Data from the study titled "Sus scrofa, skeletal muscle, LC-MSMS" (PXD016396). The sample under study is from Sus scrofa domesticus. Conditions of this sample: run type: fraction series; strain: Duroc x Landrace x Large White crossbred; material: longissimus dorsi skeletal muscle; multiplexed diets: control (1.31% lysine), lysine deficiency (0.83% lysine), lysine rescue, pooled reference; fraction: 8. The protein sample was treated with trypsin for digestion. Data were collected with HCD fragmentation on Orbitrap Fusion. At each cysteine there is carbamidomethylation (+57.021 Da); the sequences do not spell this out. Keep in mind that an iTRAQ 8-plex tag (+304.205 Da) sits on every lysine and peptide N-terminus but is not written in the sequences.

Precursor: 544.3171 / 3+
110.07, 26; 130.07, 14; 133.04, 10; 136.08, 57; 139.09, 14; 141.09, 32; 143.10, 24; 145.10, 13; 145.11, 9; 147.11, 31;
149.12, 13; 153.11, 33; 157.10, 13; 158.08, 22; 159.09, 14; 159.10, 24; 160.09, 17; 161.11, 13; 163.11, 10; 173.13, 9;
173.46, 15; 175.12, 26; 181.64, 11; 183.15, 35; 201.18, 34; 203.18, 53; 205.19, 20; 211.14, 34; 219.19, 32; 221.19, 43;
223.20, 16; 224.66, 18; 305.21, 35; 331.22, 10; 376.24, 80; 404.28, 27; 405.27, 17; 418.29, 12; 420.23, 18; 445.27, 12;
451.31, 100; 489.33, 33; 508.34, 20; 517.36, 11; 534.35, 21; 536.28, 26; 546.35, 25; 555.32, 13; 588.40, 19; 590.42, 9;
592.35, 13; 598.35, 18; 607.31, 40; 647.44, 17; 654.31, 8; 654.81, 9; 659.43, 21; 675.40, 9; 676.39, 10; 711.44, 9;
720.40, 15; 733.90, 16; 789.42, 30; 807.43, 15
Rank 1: ACAISILM[+15.9949]K
ID confidence: almost certain, 99%
Modifications: oxidation on M8; Precursor mass error: -6.9 ppm; Intensity explained: 29%; Backbone bonds with an ion: 8 of 8; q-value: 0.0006; Measured neutral mass: 1629.929 Da; Residues the ladder does not order: none
Explained peaks: 133.04 = C(cam) immonium, 305.21 = cleaved tag, 376.24 = b1, 451.31 = y1, 534.35 = y2-64, 536.28 = b2, 598.35 = y2, 607.31 = b3, 647.44 = y3-64, 711.44 = y3, 720.40 = b4, 789.42 = b5-18, 807.43 = b5